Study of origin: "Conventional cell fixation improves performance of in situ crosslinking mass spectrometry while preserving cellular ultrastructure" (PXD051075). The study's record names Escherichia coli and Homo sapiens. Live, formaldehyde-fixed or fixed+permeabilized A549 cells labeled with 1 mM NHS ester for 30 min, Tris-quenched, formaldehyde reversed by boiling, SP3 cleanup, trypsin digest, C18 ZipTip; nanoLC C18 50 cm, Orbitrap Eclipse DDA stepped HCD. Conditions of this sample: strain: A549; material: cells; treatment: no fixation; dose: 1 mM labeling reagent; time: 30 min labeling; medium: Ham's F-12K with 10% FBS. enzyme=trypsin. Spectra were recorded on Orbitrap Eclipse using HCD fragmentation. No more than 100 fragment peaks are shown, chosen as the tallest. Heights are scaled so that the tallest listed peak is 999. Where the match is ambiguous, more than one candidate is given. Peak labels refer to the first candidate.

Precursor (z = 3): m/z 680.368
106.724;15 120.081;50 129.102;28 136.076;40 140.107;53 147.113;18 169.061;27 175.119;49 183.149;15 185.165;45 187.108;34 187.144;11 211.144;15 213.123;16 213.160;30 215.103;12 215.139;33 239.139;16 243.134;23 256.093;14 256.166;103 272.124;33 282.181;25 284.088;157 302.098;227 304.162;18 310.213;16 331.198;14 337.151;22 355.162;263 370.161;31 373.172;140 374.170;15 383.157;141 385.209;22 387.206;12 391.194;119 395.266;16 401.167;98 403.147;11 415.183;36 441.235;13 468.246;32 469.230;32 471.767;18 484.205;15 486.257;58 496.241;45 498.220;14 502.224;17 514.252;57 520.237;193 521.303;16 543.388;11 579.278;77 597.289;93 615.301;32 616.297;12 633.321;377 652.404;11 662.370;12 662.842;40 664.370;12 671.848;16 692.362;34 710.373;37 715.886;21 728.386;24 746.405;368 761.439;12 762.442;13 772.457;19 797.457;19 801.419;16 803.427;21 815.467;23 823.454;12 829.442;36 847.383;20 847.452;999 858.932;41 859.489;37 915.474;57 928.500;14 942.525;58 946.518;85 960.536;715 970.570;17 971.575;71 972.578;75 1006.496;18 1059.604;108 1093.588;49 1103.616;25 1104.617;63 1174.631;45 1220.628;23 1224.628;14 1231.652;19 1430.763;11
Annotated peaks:
| m/z | ion |
|---|---|
| 147.113 | y1 |
| 543.388 | y4 |
| 772.457 | y6 |
| 859.489 | y7 |
| 1224.628 | y10 |
| 652.404 | b6 |
| 815.467 | b7 |
| 129.102 | y1-H2O |
| 521.303 | b5-H2O |
| 797.457 | b7-H2O |
| 928.500 | b8-H2O |
| 120.081 | imm(F) |
| 136.076 | imm(Y) |
Likeliest peptide: EKPLALYMFSSNDK[Propionyl]VIK
Certainty: outside chance, 30%
Could also be: EKPLALYMFSSNDKVIK[Propionyl] - outside chance, 10%